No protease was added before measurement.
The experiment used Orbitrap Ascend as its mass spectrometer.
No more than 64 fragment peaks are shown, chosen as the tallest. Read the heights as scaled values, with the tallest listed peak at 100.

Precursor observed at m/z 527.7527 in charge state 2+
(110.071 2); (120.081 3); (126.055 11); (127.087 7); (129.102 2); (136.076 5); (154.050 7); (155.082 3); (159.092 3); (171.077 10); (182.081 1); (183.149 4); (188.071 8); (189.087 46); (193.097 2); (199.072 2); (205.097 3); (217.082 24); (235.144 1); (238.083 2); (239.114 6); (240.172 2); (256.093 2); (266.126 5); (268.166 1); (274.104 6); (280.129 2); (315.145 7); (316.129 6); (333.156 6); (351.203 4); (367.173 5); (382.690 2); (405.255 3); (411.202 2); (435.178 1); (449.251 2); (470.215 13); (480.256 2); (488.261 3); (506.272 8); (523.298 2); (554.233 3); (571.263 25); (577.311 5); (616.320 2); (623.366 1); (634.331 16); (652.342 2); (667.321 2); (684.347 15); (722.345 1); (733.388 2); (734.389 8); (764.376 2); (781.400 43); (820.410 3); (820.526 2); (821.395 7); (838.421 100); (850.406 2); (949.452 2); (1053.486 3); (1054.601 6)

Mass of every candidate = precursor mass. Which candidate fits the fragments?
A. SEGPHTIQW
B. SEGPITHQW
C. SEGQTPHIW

B

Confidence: 99%
Peak identities: y1 = 205.10; y2 = 333.16; y3 = 470.22; y4 = 571.26; y5 = 684.35; y6 = 781.40; y7 = 838.42; b2 = 217.08; b3 = 274.10; b7 = 722.35; b8 = 850.41; y2-H2O = 315.15; y2-NH3 = 316.13; y4-NH3 = 554.23; y5-NH3 = 667.32; y6-NH3 = 764.38; y6-NH3²⁺ = 382.69; y7-H2O = 820.41; y7-NH3 = 821.40; y7-NH3²⁺ = 411.20; y8-H2O = 949.45; b2-H2O = 199.07; b3-H2O = 256.09; a2 = 189.09; internal GP-CO = 127.09; internal GP = 155.08; internal TH = 239.11; internal HQ = 266.13; internal GPI = 268.17; internal THQ = 367.17; internal PITH = 449.25; internal ITHQ = 480.26; internal PITHQ = 577.31; H immonium = 110.07; W immonium = 159.09